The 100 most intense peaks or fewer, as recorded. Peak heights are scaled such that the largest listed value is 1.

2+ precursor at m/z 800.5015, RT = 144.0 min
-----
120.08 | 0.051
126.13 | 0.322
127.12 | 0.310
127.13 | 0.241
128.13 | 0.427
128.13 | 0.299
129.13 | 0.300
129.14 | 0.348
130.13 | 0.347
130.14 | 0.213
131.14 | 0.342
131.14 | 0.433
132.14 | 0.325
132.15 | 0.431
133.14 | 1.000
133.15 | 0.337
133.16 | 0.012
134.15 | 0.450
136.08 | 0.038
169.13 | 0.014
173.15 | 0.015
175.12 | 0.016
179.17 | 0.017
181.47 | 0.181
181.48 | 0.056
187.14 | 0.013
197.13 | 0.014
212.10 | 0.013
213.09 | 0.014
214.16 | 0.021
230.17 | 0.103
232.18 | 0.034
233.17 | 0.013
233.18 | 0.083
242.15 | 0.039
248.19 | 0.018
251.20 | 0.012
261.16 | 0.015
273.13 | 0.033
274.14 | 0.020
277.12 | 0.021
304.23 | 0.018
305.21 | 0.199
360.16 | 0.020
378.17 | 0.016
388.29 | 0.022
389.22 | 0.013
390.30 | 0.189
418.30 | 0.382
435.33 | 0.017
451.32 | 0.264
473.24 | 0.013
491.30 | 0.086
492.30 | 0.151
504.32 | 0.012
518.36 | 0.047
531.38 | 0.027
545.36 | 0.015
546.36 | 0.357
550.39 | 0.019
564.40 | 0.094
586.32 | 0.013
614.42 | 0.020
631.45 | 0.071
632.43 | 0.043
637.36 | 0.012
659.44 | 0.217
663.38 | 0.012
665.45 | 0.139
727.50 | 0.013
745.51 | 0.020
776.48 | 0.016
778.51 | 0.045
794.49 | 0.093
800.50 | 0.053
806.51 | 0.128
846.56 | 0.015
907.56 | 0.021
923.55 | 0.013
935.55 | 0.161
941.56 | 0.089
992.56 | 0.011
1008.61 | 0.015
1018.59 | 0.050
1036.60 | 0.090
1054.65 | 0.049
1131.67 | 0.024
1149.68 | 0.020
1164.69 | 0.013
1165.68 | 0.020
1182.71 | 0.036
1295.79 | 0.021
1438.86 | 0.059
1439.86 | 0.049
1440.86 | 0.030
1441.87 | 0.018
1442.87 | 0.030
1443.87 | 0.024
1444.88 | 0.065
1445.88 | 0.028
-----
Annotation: 120.08 F immonium | 126.13 reporter ion | 127.12 reporter ion | 127.13 reporter ion | 128.13 reporter ion | 128.13 reporter ion | 129.13 reporter ion | 129.14 reporter ion | 130.13 reporter ion | 130.14 reporter ion | 131.14 reporter ion | 131.14 reporter ion | 132.14 reporter ion | 132.15 reporter ion | 133.14 reporter ion | 133.15 reporter ion | 133.16 reporter ion | 134.15 reporter ion | 214.16 int. QL-CO | 233.17 int. LF-CO | 242.15 int. QL | 261.16 int. LF | 277.12 int. FE | 305.21 intact tag | 360.16 int. FET-H2O | 378.17 int. FET | 389.22 int. QLF | 390.30 a1 | 418.30 b1 | 451.32 y1 | 518.36 a2 | 546.36 b2 | 564.40 y2 | 631.45 a3 | 659.44 b3 | 665.45 y3 | 776.48 y4-H2O | 778.51 a4 | 794.49 y4 | 800.50 prec(2+) | 806.51 b4 | 907.56 a5 | 923.55 y5-H2O | 935.55 b5 | 941.56 y5 | 1008.61 a6 | 1018.59 b6-H2O | 1036.60 b6 | 1054.65 y6 | 1131.67 b7-H2O | 1149.68 b7 | 1164.69 y7-H2O | 1165.68 y7-NH3 | 1182.71 y7
Shortlist: {"[+304.2071]-LQLFETLK[+304.2071]": "99%"}
Modifications: a TMTpro tag on the N-terminus and a TMTpro tag on K8 | Formula: C63[13C]14H128N12[15N]4O19 | Theoretical neutral mass: 1598.9893 Da | Backbone bonds with an ion: 7 of 7 | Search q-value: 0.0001 | From protein: Threonine--tRNA ligase 2, cytoplasmic (Tars3, Q8BLY2) | Position in protein: 124-131 | Organism: Mus musculus | Measured neutral mass: 1598.988 Da | Order not shown by the fragments: none

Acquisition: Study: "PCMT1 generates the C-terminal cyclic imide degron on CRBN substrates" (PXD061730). Species listed for the study: Homo sapiens and Mus musculus. Experimental condition: run type: fraction series; material: hippocampus; tmt channels: wild type and Crbn knockout mice (4 each); fraction: 7. enzyme=trypsin. Data were collected with HCD fragmentation on Orbitrap Eclipse.